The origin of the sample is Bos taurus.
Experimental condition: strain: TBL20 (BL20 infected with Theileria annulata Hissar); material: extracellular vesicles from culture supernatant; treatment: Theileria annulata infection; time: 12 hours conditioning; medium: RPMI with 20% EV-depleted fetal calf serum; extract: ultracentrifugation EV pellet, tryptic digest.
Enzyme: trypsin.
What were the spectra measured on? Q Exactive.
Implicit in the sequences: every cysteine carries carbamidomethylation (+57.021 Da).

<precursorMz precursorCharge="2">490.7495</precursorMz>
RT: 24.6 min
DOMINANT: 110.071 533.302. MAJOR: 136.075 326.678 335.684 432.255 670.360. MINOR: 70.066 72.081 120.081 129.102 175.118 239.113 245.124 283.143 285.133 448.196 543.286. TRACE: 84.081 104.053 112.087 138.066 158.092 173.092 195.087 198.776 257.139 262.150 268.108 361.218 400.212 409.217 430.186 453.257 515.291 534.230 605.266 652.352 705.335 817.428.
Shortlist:
* YFHTAVSR | 0.99
Modified residues: none | Precursor mass error: -3.2 ppm | Observed mass: 979.484 Da | Order not shown by the fragments: none
Marked peaks:
imm. V 72.081
imm. H 110.071
imm. R-17 112.087
imm. F 120.081
imm. Y 136.075
y1-17 158.092
int TA 173.092
y1 175.118
int HT 239.113
y2-17 245.124
int FH-28 257.139
y2 262.150
a2 283.143
int FH 285.133
y6-18^2 326.678
y6^2 335.684
y3 361.218
y7-18^2 400.212
y7^2 409.217
b3-18 430.186
y4 432.255
b3 448.196
y5-18 515.291
y5 533.302
y6-18 652.352
y6 670.360
y7 817.428